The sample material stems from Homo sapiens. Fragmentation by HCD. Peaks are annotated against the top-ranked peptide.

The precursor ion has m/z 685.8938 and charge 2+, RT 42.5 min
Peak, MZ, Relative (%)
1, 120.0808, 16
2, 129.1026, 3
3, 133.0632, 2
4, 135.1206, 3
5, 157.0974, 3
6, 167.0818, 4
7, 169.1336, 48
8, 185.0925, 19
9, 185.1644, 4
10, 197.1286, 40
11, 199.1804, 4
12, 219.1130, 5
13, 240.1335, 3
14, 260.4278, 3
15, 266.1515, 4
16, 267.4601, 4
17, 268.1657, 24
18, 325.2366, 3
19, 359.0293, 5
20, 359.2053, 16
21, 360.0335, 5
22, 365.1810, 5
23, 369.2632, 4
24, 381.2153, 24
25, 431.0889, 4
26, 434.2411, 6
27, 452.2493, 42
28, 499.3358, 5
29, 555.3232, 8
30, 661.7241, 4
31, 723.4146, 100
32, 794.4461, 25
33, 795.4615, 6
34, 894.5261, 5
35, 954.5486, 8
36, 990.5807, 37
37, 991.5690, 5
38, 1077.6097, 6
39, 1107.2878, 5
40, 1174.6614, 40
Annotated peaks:
PS-CO internal: 157.0974
PS-H2O internal: 167.0818
a2: 169.1336
PS internal: 185.0925
b2: 197.1286
APA internal: 240.1335
PAP internal: 266.1515
PVA internal: 268.1657
y3: 359.2053
b4: 381.2153
PSPVA internal: 452.2493
y5: 555.3232
y7: 723.4146
y8: 794.4461
y10: 990.5807
y11: 1077.6097
y12: 1174.6614
Candidate: PVPSPVAPAPVPSR
P(correct): 99%
Modifications: none
Calculated monoisotopic mass: 1369.7718 Da
Precursor mass error: +0.9 ppm
Protein: Jupiter microtubule associated homolog 1 (JPT1, Q9UK76)
Location: 128-141
Species: Homo sapiens
Neutral mass: 1369.773 Da